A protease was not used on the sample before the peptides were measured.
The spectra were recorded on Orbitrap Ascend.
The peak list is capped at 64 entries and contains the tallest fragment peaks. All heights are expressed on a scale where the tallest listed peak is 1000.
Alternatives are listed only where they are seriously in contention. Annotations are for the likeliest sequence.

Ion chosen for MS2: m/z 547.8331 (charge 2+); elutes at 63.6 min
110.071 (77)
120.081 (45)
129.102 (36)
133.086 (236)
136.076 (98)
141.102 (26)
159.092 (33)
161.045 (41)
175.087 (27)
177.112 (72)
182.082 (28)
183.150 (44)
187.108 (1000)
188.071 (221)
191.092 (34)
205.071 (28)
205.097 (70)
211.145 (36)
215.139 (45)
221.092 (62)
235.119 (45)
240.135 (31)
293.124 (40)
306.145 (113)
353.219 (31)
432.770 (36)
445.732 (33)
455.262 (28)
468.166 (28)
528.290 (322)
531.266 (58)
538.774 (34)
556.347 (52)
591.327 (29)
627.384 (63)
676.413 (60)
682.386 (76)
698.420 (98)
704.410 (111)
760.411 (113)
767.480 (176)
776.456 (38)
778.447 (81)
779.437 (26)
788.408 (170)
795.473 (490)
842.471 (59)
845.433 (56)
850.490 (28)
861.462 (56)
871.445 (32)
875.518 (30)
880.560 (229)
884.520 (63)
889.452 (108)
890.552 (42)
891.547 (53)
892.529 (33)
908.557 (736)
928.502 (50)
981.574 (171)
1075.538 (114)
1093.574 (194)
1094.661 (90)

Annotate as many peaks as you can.
187.108 → y2
884.520 → y9
981.574 → y10
211.145 → b2
353.219 → b4
682.386 → b7
795.473 → b8
908.557 → b9
778.447 → b8-NH3
890.552 → b9-H2O
183.150 → a2
767.480 → a8
880.560 → a9
1094.661 → p
240.135 → int(PAA)
455.262 → int(PAASK)

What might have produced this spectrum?
LPAASKNLLPA [0.99]

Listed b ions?
b2, b4, b7, b8 and b9.

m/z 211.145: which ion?
That peak, m/z 211.145, is b2: the first 2 residues (LP), charge 1+.

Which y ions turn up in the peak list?
y2, y9 and y10.

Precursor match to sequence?
Computed m/z 547.8320, giving +1.9 ppm error.